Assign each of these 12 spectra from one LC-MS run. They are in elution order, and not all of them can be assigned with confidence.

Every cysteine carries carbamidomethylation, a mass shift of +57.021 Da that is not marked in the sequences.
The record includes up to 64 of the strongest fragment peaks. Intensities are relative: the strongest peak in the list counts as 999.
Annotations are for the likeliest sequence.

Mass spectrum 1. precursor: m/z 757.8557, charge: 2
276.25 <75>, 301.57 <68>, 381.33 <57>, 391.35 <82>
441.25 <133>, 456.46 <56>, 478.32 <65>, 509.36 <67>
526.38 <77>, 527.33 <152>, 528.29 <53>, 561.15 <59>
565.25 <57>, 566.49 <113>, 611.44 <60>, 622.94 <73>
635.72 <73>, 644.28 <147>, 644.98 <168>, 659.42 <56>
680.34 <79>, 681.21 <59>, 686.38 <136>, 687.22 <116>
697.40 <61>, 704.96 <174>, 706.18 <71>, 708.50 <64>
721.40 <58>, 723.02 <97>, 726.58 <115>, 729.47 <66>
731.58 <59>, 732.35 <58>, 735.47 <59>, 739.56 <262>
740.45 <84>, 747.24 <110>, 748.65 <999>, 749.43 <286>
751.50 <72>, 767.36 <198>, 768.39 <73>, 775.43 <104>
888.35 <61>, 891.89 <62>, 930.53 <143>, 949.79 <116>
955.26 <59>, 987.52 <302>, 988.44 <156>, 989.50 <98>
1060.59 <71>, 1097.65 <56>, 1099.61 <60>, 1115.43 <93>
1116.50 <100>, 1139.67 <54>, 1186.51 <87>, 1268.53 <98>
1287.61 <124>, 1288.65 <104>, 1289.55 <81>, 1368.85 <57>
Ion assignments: 276.25 y2 | 391.35 y3 | 478.32 y4 | 565.25 y5 | 680.34 y6 | 767.36 y7 | 930.53 y8 | 987.52 y9 | 1115.43 y10 | 1186.51 y11 | 1287.61 y12 | 644.28 y12(2+) | 527.33 b5 | 747.24 b7 | 1097.65 y10-H2O | 381.33 b4-H2O | 509.36 b5-H2O | 566.49 b6-H2O | 729.47 b7-H2O | 748.65 prec-H2O(2+) | 528.29 b5 M+1 | 768.39 y7 M+1 | 988.44 y9 M+1 | 1288.65 y12 M+1
Candidate: LLTAQGYSDSSDEK with an M+1 precursor [99%]

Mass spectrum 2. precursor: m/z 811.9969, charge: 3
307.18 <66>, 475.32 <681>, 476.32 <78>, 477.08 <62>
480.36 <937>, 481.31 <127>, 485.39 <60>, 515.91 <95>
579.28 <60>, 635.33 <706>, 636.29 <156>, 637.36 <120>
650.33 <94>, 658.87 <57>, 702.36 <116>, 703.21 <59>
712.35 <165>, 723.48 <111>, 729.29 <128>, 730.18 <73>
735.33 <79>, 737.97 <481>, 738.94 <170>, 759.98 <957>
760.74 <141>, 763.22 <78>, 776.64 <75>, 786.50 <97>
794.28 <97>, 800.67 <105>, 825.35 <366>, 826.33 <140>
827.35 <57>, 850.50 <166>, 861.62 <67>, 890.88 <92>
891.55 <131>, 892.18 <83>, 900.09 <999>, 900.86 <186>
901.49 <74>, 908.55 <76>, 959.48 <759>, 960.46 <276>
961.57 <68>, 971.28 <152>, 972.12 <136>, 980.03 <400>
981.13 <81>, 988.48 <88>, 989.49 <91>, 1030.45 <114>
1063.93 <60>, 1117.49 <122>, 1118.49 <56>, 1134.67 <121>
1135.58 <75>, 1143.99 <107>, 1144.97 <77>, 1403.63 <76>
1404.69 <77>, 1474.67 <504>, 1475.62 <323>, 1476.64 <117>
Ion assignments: 307.18 y2 | 475.32 y4 | 635.33 y5 | 959.48 y8 | 480.36 y8(2+) | 1030.45 y9 | 515.91 y9(2+) | 658.87 y12(2+) | 723.48 y13(2+) | 861.62 y15(2+) | 712.35 b6 | 825.35 b7 | 988.48 b8 | 1117.49 b9 | 1403.63 b12 | 702.36 b12(2+) | 1474.67 b13 | 737.97 b13(2+) | 786.50 b14(2+) | 850.50 b15(2+) | 900.09 b16(2+) | 980.03 b17(2+) | 1063.93 b19(2+) | 1143.99 b20(2+) | 890.88 b16-H2O(2+) | 476.32 y4 M+1 | 636.29 y5 M+1 | 826.33 b7 M+1 | 1118.49 b9 M+1 | 1404.69 b12 M+1 | 1475.62 b13 M+1
Candidate: CGNCGYIYEGNDAPQVCPACK with an M+1 precursor [99%]

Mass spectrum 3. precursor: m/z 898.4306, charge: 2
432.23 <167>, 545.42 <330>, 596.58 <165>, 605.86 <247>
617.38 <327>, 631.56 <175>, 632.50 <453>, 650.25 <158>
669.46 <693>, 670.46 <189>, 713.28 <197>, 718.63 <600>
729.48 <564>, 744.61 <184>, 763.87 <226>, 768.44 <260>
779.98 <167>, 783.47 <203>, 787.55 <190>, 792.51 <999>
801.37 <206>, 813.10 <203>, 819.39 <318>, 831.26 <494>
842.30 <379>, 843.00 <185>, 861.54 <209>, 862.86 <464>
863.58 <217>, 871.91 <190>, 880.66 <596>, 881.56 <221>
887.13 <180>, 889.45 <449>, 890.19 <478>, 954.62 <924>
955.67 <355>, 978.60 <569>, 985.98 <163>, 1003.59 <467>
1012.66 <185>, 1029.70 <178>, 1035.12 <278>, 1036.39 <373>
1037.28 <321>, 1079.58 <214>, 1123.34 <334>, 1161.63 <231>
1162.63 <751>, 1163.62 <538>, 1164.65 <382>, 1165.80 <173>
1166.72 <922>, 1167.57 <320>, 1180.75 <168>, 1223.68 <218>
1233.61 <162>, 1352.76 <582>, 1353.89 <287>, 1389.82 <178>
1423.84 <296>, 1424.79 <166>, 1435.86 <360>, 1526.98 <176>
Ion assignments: 432.23 y4 | 545.42 y5 | 787.55 y7 | 1003.59 y9 | 1166.72 y10 | 1352.76 y12 | 1423.84 y13 | 792.51 y14(2+) | 842.30 y15(2+) | 1435.86 b13 | 783.47 y14-H2O(2+) | 1233.61 b11-H2O | 1223.68 a11 | 889.45 prec-H2O(2+) | 1167.57 y10 M+1 | 1353.89 y12 M+1 | 1424.79 y13 M+1
Candidate: IVCAN(+0.98)AYTDELIADAR [95%]

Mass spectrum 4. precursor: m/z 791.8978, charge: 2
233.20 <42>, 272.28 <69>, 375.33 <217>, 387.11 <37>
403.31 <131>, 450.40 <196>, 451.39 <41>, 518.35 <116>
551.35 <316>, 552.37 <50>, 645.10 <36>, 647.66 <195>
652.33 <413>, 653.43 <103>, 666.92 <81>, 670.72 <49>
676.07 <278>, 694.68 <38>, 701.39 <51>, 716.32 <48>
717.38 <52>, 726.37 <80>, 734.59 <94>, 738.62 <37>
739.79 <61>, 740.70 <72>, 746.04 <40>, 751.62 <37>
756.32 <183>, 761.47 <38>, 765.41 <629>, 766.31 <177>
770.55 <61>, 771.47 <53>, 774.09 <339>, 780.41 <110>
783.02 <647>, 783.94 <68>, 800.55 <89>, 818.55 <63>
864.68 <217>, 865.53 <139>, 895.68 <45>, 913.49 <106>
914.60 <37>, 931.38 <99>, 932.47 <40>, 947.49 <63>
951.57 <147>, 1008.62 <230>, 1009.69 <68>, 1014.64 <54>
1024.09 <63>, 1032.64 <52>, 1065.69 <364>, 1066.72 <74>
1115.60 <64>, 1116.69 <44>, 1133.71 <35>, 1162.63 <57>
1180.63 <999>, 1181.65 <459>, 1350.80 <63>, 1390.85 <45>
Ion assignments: 450.40 y4 | 551.35 y5 | 652.33 y6 | 765.41 y7 | 864.68 y8 | 951.57 y9 | 1008.62 y10 | 1065.69 y11 | 1180.63 y12 | 647.66 y13(2+) | 1350.80 y14 | 676.07 y14(2+) | 726.37 y15(2+) | 233.20 b2 | 403.31 b4 | 518.35 b5 | 818.55 b9 | 931.38 b10 | 1032.64 b11 | 1133.71 b12 | 666.92 y14-H2O(2+) | 272.28 b3-H2O | 701.39 b8-H2O | 800.55 b9-H2O | 913.49 b10-H2O | 1014.64 b11-H2O | 1115.60 b12-H2O | 1390.85 b15-H2O | 375.33 y3-H2O or a4 | 783.02 prec-H2O(2+) | 451.39 y4 M+1 | 552.37 y5 M+1 | 653.43 y6 M+1 | 766.31 y7 M+1 | 865.53 y8 M+1 | 932.47 b10 M+1 | 1009.69 y10 M+1 | 1066.72 y11 M+1 | 1181.65 y12 M+1
Candidate: MTGIN(+0.98)GGSVLTTGFAR [99%]

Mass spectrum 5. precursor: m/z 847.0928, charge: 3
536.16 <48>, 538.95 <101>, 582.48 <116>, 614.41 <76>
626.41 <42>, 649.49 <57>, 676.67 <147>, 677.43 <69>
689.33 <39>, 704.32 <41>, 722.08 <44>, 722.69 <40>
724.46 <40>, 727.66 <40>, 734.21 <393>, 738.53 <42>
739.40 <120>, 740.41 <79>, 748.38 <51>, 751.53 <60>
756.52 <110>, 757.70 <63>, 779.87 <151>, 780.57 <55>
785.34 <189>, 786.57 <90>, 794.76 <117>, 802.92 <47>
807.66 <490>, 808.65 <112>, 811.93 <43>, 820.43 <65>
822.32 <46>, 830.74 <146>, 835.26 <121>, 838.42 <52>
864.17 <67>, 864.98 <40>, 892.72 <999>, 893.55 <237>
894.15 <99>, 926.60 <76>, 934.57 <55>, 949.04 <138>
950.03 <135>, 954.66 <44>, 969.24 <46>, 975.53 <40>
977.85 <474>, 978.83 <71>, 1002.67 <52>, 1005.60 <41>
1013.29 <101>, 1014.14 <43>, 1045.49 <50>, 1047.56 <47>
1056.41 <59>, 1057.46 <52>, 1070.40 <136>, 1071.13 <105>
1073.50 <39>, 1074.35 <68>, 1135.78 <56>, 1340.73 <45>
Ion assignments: 614.41 y6 | 751.53 y7 | 582.48 y11(2+) | 676.67 y13(2+) | 734.21 y14(2+) | 807.66 y15(2+) | 864.17 y16(2+) | 892.72 y17(2+) | 949.04 y18(2+) | 977.85 y19(2+) | 1013.29 y20(2+) | 1070.40 y21(2+) | 794.76 y23(3+) | 756.52 b8 | 926.60 b10 | 1073.50 b11 | 739.40 b8-NH3 | 785.34 a9 | 538.95 y10(2+) or y15(3+) | 757.70 b8 M+1
Candidate: ASIENAGIGIFN(+0.98)GMSPEVHPTALGR [85%] or something else [15%]

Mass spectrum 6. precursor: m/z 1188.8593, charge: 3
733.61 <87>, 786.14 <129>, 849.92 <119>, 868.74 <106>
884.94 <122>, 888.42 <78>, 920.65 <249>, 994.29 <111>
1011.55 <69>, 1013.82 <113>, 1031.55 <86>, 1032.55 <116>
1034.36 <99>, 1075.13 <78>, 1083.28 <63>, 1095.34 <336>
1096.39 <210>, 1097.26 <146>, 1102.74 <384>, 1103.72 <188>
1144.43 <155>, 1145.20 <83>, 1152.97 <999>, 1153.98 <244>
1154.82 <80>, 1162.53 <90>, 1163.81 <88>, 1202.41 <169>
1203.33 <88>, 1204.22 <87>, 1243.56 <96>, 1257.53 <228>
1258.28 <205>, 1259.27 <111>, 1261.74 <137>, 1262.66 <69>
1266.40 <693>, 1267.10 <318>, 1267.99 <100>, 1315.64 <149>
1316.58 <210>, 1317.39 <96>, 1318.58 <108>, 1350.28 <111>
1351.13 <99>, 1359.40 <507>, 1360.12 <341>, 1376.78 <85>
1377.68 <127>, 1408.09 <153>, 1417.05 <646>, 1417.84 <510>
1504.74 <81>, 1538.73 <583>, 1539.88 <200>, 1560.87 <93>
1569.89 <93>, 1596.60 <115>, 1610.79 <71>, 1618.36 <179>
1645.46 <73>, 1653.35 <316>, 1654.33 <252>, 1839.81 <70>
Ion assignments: 888.42 y8 | 1569.89 y14 | 884.94 y16(2+) | 1839.81 y17 | 920.65 y17(2+) | 1013.82 y19(2+) | 1095.34 y20(2+) | 1152.97 y21(2+) | 1202.41 y22(2+) | 1266.40 y23(2+) | 1315.64 y24(2+) | 1359.40 y25(2+) | 1417.05 y26(2+) | 1083.28 y30(3+) | 1034.36 b10 | 1162.53 b11 | 1261.74 b12 | 1376.78 b13 | 1610.79 b15 | 1350.28 y25-H2O(2+) | 1144.43 b11-H2O | 1243.56 b12-H2O | 1262.66 b12 M+1
Candidate: FIGGDGWDSVQVDYADAAQGQYFAN(+0.98)HYAADSPK [60%] or FIGGDGWDSVQVDYADAAQGQ(+0.98)YFANHYAADSPK [20%] or FIGGDGWDSVQVDYADAAQ(+0.98)GQYFANHYAADSPK [5%] or something else [15%]
Localization is not certain.

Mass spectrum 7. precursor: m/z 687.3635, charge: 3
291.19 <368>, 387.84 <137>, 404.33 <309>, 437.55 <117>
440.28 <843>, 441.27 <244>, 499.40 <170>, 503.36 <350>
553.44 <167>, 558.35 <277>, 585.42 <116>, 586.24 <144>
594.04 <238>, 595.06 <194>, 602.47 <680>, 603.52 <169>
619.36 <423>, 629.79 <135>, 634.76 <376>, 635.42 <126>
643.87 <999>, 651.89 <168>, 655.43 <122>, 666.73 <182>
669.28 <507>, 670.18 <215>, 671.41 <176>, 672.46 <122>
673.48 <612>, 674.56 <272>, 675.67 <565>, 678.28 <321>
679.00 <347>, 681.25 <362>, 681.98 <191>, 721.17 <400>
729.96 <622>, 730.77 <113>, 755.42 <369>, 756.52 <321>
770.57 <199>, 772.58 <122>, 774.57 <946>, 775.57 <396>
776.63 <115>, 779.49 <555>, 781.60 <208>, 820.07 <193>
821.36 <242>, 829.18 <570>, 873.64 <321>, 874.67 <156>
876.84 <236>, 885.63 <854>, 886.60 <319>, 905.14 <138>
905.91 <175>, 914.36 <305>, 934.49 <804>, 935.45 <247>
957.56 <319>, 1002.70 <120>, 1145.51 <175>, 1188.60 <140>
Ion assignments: 291.19 y3 | 404.33 y4 | 503.36 y5 | 602.47 y6 | 673.48 y7 | 774.57 y8 | 387.84 y8(2+) | 873.64 y9 | 437.55 y9(2+) | 1002.70 y10 | 666.73 y13(2+) | 781.60 y15(2+) | 499.40 b5 | 643.87 b12(2+) | 729.96 b14(2+) | 779.49 b15(2+) | 829.18 b16(2+) | 885.63 b17(2+) | 914.36 b18(2+) | 655.43 y7-H2O | 772.58 y15-H2O(2+) | 770.57 b15-H2O(2+) | 820.07 b16-H2O(2+) | 905.14 b18-H2O(2+) | 585.42 y6-NH3 or b11-H2O(2+) | 957.56 b9 or b19(2+) | 603.52 y6 M+1 | 674.56 y7 M+1 | 775.57 y8 M+1 | 874.67 y9 M+1
Candidate: GKELAN(+0.98)DLDTEVTAVVLGSK [80%] or something else [20%]

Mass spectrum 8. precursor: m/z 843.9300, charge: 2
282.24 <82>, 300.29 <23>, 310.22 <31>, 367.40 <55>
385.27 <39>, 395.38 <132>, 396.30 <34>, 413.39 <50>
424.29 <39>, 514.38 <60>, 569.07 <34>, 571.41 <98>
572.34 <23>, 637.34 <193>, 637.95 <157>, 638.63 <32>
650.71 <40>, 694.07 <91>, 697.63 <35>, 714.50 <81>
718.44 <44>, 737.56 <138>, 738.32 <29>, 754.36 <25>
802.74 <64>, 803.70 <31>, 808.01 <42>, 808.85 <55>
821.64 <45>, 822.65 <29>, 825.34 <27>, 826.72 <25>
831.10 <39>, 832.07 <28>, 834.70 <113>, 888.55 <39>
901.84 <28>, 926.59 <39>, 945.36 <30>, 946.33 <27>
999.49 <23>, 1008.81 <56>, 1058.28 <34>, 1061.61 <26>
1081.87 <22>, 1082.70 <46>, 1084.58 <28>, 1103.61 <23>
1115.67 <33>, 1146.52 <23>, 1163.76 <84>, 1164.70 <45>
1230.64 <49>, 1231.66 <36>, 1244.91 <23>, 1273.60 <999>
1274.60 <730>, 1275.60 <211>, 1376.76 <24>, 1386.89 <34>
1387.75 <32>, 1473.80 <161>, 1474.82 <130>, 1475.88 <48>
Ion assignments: 310.22 y2 | 424.29 y3 | 571.41 y4 | 718.44 y5 | 1061.61 y8 | 1273.60 y10 | 637.34 y10(2+) | 1386.89 y11 | 694.07 y11(2+) | 1473.80 y12 | 737.56 y12(2+) | 300.29 b3 | 413.39 b4 | 1115.67 b10 | 1376.76 b12 | 282.24 b3-H2O | 395.38 b4-H2O | 385.27 a4 | 834.70 prec-H2O(2+) | 396.30 b4-H2O M+1 | 572.34 y4 M+1 | 1274.60 y10 M+1 | 1387.75 y11 M+1 | 1474.82 y12 M+1
Candidate: IVSLPDDDLFFNYK with an M+1 precursor [99%]

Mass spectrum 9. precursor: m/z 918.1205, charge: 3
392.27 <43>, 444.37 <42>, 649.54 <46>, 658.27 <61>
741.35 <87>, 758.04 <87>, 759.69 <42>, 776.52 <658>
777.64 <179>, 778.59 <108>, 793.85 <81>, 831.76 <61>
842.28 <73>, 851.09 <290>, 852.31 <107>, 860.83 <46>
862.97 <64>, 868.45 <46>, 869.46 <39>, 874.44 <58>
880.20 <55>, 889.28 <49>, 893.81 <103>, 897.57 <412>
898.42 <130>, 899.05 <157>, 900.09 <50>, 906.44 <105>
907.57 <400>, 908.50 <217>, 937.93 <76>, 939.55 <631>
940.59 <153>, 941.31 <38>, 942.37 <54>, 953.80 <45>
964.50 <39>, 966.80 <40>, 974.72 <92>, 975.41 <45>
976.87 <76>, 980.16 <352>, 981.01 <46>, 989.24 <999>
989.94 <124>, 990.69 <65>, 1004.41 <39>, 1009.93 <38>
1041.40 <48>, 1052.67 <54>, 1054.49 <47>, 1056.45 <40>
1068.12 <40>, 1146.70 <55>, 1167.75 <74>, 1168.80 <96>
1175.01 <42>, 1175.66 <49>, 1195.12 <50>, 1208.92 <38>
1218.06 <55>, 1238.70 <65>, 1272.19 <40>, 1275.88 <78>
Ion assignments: 776.52 y8 | 939.55 y9 | 1167.75 y11 | 1238.70 y12 | 906.44 y16(2+) | 1275.88 y24(2+) | 942.37 b10 | 758.04 b14(2+) | 793.85 b15(2+) | 907.57 b17(2+) | 989.24 b18(2+) | 1146.70 b21(2+) | 989.94 y18-H2O(2+) | 980.16 b18-H2O(2+) | 851.09 b16(2+) or y24(3+) | 940.59 y9 M+1
Candidate: SN(+0.98)LLNAAAGEKEEWADLYPAFAATAK [40%] or SNLLN(+0.98)AAAGEKEEWADLYPAFAATAK [35%] or something else [25%]
Localization is not certain.

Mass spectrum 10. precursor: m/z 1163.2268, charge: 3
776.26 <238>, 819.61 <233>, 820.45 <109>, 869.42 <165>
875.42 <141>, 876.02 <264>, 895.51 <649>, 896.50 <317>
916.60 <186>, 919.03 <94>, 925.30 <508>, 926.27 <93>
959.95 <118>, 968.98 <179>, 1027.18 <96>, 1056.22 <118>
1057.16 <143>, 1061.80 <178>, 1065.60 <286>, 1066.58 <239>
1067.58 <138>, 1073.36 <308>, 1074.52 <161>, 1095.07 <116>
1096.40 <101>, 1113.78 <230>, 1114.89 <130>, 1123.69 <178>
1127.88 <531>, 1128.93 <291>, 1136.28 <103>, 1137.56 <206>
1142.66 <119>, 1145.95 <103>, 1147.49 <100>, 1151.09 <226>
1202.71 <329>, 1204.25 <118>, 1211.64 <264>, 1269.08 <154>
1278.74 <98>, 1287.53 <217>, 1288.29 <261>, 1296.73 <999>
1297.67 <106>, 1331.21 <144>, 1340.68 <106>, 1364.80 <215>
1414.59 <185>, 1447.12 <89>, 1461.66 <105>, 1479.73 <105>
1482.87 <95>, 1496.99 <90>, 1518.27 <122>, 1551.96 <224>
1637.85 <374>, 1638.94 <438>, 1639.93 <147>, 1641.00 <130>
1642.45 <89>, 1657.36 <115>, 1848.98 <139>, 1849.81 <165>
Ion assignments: 895.51 y7 | 1065.60 y9 | 1637.85 y15 | 819.61 y15(2+) | 869.42 y16(2+) | 1364.80 b13 | 1479.73 b14 | 876.02 b17(2+) | 925.30 b18(2+) | 968.98 b19(2+) | 1211.64 b24(2+) | 1296.73 b26(2+) | 1518.27 b30(2+) | 916.60 b18-H2O(2+) | 1202.71 b24-H2O(2+) | 1331.21 y24(2+) or b27-H2O(2+) | 1461.66 b14-H2O or b29(2+) | 896.50 y7 M+1 | 1066.58 y9 M+1 | 1638.94 y15 M+1
Candidate: GAVGEAFGHYFDIDGN(+0.98)VVSPSSTIGISIENYNR with an M+1 precursor [70%] or GAVGEAFGHYFDIDGNVVSPSSTIGISIENYNR with an M+2 precursor [5%] or something else [25%]
The 1 Da shift has two readings: isotope or deamidation.

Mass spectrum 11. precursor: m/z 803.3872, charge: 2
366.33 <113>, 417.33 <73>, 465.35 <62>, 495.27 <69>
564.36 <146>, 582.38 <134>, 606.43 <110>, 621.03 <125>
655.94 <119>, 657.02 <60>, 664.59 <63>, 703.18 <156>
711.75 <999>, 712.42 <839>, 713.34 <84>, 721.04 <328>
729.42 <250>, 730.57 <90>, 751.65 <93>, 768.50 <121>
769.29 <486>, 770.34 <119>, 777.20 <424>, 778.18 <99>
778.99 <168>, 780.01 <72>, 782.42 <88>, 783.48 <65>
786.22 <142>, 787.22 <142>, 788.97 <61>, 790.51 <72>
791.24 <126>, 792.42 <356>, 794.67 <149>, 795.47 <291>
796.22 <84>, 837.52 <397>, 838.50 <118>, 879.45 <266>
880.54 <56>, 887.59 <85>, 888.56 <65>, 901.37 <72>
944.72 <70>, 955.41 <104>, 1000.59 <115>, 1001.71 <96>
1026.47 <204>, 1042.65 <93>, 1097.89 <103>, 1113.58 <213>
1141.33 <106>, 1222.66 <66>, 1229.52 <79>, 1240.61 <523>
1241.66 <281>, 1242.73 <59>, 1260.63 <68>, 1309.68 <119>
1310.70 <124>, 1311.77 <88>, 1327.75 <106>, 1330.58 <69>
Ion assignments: 366.33 y3 | 465.35 y4 | 564.36 y5 | 837.52 y8 | 1000.59 y9 | 606.43 b5 | 769.29 b6 | 955.41 b8 | 1042.65 b9 | 1141.33 b10 | 1240.61 b11 | 1327.75 b12 | 1222.66 b11-H2O | 1309.68 b12-H2O | 1310.70 b12-NH3 | 794.67 prec-H2O(2+) | 770.34 b6 M+1 | 838.50 y8 M+1 | 1241.66 b11 M+1 | 1311.77 b12-NH3 M+1
Candidate: FIEDTYQ(+0.98)GSVVSIF [95%]

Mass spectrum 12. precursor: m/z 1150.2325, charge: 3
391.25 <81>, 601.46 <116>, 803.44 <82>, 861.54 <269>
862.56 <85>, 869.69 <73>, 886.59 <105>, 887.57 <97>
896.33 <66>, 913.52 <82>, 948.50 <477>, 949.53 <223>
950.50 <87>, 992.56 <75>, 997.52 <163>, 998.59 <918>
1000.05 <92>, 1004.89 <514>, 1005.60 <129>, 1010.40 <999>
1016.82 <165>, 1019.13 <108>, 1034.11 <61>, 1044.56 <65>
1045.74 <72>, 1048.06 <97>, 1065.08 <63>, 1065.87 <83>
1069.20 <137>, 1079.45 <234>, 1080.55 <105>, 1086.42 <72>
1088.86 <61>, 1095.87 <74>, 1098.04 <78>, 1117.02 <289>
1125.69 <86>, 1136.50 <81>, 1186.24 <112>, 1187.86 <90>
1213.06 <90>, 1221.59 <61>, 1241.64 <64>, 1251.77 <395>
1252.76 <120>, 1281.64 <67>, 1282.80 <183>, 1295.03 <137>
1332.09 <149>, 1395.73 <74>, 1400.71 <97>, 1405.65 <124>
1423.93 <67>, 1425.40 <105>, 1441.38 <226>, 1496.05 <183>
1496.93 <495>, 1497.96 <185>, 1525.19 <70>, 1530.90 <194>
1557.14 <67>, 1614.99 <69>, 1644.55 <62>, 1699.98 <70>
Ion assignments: 391.25 y3 | 601.46 y5 | 861.54 y7 | 948.50 y8 | 1079.45 y9 | 1281.64 y23(2+) | 1496.93 y27(2+) | 1136.50 b21(2+) | 1295.03 b24(2+) | 1395.73 y25-H2O(2+) | 869.69 b8-H2O | 1019.13 b19-H2O(2+) | 862.56 y7 M+1 | 949.53 y8 M+1 | 1080.55 y9 M+1
Candidate: LDN(+0.98)LIAFVDNNNLQIDGAITDVMSPYPIDEK [25%] or LDNLIAFVDN(+0.98)NNLQIDGAITDVMSPYPIDEK [20%] or LDNLIAFVDNNN(+0.98)LQIDGAITDVMSPYPIDEK [15%] or LDNLIAFVDNN(+0.98)NLQIDGAITDVMSPYPIDEK [10%] or something else [30%]
Localization is not certain.

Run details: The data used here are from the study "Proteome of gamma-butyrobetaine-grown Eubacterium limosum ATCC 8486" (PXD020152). Origin (species): Eubacterium limosum. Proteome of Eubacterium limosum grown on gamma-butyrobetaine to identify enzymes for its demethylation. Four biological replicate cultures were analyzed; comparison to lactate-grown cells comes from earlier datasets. Conditions of this sample: strain: ATCC 8486; genome: CP019962.1; material: cells; treatment: gamma-butyrobetaine as growth substrate; dose: 50 mM; medium: defined anaerobic low salt medium. The enzyme used for digestion was trypsin. Data acquired on Orbitrap Fusion. Fragments were measured at unit resolution, so match them within 0.5 m/z.